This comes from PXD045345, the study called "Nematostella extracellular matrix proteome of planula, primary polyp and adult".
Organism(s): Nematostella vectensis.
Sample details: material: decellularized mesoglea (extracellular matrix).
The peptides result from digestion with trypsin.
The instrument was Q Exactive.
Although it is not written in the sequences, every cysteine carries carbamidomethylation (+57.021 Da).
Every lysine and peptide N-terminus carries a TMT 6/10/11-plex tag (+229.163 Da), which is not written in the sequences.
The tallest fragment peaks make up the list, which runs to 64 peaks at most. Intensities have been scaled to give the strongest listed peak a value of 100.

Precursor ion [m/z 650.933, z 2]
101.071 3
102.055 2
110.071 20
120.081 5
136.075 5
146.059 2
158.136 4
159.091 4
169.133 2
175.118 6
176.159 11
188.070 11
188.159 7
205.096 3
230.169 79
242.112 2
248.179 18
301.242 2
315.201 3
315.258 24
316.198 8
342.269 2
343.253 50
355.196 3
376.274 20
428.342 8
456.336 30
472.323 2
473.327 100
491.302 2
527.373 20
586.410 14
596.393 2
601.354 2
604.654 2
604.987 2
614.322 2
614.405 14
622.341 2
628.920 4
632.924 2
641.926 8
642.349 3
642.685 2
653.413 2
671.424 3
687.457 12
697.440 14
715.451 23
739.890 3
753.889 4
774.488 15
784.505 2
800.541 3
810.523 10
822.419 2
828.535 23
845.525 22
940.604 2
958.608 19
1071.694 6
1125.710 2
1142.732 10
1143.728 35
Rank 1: LIASTLPK - very strong
Molecular formula: C55[13C]8H111N11[15N]2O15; Calculated monoisotopic mass: 1299.8532 Da; Backbone bonds with an ion: 7 of 7; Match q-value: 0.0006; Species: Nematostella vectensis
Interpreted peaks:
376.27  y1
473.33  y2
586.41  y3
687.46  y4
774.49  y5
845.53  y6
958.61  y7
343.25  b1
456.34  b2
527.37  b3
614.41  b4
715.45  b5
828.54  b6
940.60  y7-H2O
596.39  b4-H2O
697.44  b5-H2O
810.52  b6-H2O
315.26  a1
428.34  a2
800.54  a6
641.93  precursor-H2O^2+
230.17  tag ion